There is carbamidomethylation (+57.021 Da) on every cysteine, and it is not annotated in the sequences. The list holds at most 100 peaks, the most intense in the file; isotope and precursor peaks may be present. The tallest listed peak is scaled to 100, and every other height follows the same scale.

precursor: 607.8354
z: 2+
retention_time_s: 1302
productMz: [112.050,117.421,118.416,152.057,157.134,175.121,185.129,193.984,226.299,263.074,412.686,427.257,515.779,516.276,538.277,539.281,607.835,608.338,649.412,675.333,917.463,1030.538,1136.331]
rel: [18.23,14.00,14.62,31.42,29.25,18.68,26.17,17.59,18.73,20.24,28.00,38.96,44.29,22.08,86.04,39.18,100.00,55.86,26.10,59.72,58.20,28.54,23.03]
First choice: AIIELHPEHR (confidence 0.99)
Chemical formula: C54H87N17O15
Theoretical neutral mass: 1213.6568 Da
Share of listed intensity explained: 74%
Cleavages seen: 6 of 9
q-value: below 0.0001
Species: Ferrimicrobium acidiphilum
Observed mass: 1213.656 Da
Annotation: 175.121 = y1 | 538.277 = y4 | 675.333 = y5 | 917.463 = y7 | 1030.538 = y8 | 515.779 = y8^2 | 185.129 = b2 | 427.257 = b4 | 157.134 = a2 | 607.835 = precursor^2 | 516.276 = y8^2 isotope | 539.281 = y4 isotope | 608.338 = precursor^2 isotope

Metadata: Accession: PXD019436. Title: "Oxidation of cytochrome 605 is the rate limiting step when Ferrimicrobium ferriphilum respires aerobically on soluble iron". Origin (species): Ferrimicrobium acidiphilum DSM 19497. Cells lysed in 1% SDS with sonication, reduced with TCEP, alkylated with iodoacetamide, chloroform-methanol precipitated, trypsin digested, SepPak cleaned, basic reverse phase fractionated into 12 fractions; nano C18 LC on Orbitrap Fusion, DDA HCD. Conditions of this sample: strain: DSM 19497; material: cells. Protease for the digest: trypsin. The instrument was Orbitrap Fusion, and the fragmentation method was HCD.